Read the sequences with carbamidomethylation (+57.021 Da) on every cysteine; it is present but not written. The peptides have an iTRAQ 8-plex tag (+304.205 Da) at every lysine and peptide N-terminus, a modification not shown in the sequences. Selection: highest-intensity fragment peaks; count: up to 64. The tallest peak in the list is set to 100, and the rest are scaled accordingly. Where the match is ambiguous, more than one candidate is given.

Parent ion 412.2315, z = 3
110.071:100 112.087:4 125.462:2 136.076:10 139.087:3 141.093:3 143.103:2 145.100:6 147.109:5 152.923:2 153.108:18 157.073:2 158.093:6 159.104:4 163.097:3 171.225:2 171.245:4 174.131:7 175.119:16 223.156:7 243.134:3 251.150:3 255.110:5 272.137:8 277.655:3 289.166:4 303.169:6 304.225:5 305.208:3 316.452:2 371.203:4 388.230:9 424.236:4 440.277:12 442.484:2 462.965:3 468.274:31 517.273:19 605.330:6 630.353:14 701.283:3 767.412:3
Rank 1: YHIEVNR
Posterior probability: 99%
Mods: only the fixed ones | Molecular formula: C48[13C]7H87N16[15N]O15 | Error: -3.7 ppm | Share of listed intensity explained: 75% | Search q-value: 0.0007 | Precursor neutral mass: 1233.673 Da | Order taken from the database: none
Interpreted peaks:
110.071 100 H immonium
112.087 4 R-NH3 immonium
125.462 2 none
136.076 10 Y immonium
139.087 3 none
141.093 3 none
143.103 2 none
145.100 6 none
147.109 5 none
152.923 2 none
153.108 18 none
157.073 2 none
158.093 6 y1-NH3
159.104 4 none
163.097 3 none
171.225 2 none
171.245 4 none
174.131 7 none
175.119 16 y1
223.156 7 int HI-CO
243.134 3 int IE
251.150 3 int HI
255.110 5 none
272.137 8 y2-NH3
277.655 3 none
289.166 4 y2
303.169 6 b2++
304.225 5 none
305.208 3 none
316.452 2 none
371.203 4 y3-NH3
388.230 9 y3
424.236 4 b4++
440.277 12 a1
442.484 2 none
462.965 3 none
468.274 31 b1
517.273 19 y4
605.330 6 b2
630.353 14 y5
701.283 3 none
767.412 3 y6

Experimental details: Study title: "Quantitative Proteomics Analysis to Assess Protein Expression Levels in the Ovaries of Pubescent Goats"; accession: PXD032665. Taxon: Capra hircus. Sample details: strain: Anhui white goat; material: ovary; itraq mix: prepubertal and pubertal ovaries. The digestion used trypsin. MS used: Q Exactive HF.